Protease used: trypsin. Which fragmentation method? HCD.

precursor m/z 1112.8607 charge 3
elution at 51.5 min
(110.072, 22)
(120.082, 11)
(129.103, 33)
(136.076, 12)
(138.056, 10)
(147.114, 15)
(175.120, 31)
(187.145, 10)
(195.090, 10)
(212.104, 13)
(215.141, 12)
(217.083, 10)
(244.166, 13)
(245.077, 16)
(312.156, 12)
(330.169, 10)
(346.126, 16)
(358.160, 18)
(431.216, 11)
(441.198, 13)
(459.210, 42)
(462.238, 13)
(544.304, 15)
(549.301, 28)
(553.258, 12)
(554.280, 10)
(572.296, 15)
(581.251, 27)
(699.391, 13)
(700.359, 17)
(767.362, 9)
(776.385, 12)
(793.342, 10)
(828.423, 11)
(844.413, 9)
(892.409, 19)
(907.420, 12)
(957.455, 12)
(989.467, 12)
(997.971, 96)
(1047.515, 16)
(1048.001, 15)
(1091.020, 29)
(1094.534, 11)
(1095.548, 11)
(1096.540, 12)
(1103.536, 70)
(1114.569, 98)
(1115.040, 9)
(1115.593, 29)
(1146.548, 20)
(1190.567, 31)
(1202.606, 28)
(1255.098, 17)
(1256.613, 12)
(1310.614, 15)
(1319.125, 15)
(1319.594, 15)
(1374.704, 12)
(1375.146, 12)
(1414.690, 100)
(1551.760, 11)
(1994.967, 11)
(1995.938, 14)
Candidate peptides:
1) LTDELQQEAQSVPNMTHPDVPVGGEDSSTVR	0.99
Elemental formula: C138H222N40O54S
Calculated monoisotopic mass: 3335.5576 Da
Error: +0.8 ppm
Cleavages seen: 18 of 30
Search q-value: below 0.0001
Measured neutral mass: 3335.560 Da
Matched peaks: 110.072 imm H | 175.120 y_1 | 187.145 a_2 | 212.104 internal PN | 215.141 b_2 | 217.083 internal TD | 245.077 internal DE | 312.156 b_3-H2O | 330.169 b_3 | 346.126 internal TDE | 431.216 a_4 | 441.198 b_4-H2O | 459.210 b_4 | 544.304 a_5 | 549.301 y_5 | 554.280 b_5-H2O | 572.296 b_5 | 581.251 internal PNMTH | 700.359 b_6 | 767.362 y_15-H2O^2 | 776.385 y_15^2 | 828.423 b_7 | 892.409 y_17^2 | 907.420 y_9 | 957.455 b_8 | 989.467 y_10-NH3 | 997.971 y_19^2 | 1047.515 y_20^2 | 1091.020 y_21^2 | 1103.536 y_11 | 1146.548 y_22-NH3^2 | 1190.567 y_23^2 | 1202.606 y_12 | 1255.098 y_24^2 | 1310.614 y_25-NH3^2 | 1319.125 y_25^2 | 1414.690 y_14 | 1551.760 y_15 | 1994.967 y_19